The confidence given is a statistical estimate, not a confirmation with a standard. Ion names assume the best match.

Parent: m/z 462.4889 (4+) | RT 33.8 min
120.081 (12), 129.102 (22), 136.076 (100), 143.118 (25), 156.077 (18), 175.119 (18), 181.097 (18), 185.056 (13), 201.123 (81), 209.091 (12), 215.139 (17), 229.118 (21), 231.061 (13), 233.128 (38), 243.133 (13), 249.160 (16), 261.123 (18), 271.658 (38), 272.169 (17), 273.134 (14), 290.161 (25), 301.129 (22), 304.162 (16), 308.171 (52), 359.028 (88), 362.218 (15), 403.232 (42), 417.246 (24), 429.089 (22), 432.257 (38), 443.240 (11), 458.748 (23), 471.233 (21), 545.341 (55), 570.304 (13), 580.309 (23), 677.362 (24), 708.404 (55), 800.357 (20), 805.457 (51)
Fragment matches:
m/z 432.257: y(3)
m/z 545.341: y(4)
m/z 708.404: y(5)
m/z 805.457: y(6)
m/z 403.232: y(6) 2+
m/z 308.171: b(3)
m/z 471.233: b(4)
m/z 570.304: b(5)
m/z 800.357: b(7)
m/z 129.102: y(1)-H2O
m/z 458.748: y(7)-H2O 2+
m/z 290.161: b(3)-H2O
m/z 143.118: a(2)
m/z 443.240: a(4)
m/z 201.123: internal-DL-CO
m/z 215.139: internal-LE-CO
m/z 229.118: internal-DL
m/z 231.061: internal-DD
m/z 233.128: internal-PY-CO
m/z 243.133: internal-LE
m/z 261.123: internal-PY
m/z 273.134: internal-HY-CO
m/z 301.129: internal-HY
m/z 136.076: imm Y
Assignment: GIHYVDDLEPYIERK
Match confidence: confident, 99%
Next best: none in contention
Molecular formula: C84H127N21O26 | Mass error: +0.2 ppm | Explained intensity: 68% | Bonds covered: 8 of 14 | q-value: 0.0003 | Precursor neutral mass: 1845.926 Da | Residues whose order the peaks leave open: G1-H3, L8-E9, E13-K15

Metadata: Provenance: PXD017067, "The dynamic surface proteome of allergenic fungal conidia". Sample conditions: organism: Alternaria alternata; material: resting conidia. Protease for the digest: trypsin. The mass spectrometer used for acquisition was Q Exactive.